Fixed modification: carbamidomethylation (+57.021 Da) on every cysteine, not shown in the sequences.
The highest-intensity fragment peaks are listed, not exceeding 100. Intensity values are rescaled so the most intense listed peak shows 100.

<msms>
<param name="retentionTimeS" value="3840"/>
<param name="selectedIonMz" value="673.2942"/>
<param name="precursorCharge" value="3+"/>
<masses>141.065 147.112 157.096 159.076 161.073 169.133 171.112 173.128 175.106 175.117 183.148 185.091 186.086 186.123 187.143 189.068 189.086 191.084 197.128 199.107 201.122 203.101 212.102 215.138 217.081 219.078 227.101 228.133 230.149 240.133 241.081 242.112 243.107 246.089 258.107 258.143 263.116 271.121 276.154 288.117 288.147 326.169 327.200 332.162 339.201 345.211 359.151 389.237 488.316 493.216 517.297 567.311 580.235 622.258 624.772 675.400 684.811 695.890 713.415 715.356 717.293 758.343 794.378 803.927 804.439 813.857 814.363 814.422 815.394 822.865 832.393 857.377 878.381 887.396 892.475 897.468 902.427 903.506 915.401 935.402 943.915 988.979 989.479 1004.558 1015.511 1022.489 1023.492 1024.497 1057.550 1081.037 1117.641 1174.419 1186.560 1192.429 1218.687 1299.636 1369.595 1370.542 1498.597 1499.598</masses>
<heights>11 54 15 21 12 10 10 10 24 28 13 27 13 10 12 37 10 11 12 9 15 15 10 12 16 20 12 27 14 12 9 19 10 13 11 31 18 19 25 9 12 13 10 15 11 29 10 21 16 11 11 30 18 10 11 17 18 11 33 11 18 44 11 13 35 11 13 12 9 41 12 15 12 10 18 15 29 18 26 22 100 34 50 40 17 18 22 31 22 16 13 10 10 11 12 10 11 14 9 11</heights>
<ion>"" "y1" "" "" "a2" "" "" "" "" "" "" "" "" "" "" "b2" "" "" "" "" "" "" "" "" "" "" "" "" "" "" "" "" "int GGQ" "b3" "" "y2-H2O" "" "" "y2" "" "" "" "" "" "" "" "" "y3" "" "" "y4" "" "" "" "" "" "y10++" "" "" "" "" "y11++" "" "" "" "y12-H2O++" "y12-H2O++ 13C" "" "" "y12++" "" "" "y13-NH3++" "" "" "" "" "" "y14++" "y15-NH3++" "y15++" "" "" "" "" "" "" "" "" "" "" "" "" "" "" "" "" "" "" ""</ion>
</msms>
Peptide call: MGGQEFCDRYQEQLEK [confident]
Mods: only the fixed ones
Chemical formula: C84H128N24O30S2
Monoisotopic mass: 2016.8670 Da
Error: -3.1 ppm
Bond coverage: 10 of 15
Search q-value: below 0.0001
Protein match: Atlastin 3 (ATL3, A0A671UMT4)
Organism: Sparus aurata
Measured neutral mass: 2016.861 Da
Further peaks fit a co-eluting peptide: YFRPTEVEYLHGDCTK (3+), giving y5 580.235, y6 717.293, b6 794.378, b8 1022.489

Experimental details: Sample species: Sparus aurata. Sample conditions: material: skin mucus; treatment: hypoxia. Digestion of the proteins employed trypsin. Spectrometer: Q Exactive.